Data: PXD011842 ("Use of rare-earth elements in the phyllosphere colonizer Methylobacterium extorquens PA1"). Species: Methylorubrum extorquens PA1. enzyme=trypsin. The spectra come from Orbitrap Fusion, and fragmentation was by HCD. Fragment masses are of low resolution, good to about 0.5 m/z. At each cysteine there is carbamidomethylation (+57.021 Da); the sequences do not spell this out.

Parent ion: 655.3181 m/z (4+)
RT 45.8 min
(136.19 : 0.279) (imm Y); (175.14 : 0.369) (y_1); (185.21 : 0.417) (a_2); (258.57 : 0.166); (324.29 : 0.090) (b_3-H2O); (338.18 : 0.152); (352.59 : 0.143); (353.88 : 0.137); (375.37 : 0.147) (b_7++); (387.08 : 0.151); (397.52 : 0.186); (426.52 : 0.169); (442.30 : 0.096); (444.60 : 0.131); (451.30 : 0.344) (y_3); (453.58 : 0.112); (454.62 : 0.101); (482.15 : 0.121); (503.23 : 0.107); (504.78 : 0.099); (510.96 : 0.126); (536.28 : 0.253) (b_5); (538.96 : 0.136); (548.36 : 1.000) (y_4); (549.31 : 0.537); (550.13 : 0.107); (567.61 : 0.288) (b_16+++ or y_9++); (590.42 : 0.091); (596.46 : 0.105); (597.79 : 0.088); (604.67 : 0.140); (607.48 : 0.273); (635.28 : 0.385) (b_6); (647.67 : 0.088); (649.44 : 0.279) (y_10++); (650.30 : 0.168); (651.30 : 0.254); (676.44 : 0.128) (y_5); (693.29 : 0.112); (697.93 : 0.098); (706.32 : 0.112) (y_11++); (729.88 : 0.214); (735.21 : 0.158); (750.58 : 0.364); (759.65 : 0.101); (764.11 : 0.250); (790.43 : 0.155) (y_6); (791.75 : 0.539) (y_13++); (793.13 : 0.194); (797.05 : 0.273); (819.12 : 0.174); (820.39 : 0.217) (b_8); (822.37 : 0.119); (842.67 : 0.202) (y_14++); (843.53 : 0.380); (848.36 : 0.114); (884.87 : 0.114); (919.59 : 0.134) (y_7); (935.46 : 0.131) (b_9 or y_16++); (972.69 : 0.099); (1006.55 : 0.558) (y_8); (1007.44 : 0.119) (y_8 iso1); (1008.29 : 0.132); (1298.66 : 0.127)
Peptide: LVEHGVNADTGDLYKSENQPFER [very strong, 99%]
Calculated monoisotopic mass: 2617.2409 Da
Error: +0.9 ppm
Intensity explained: 47%
Backbone bonds with an ion: 15 of 22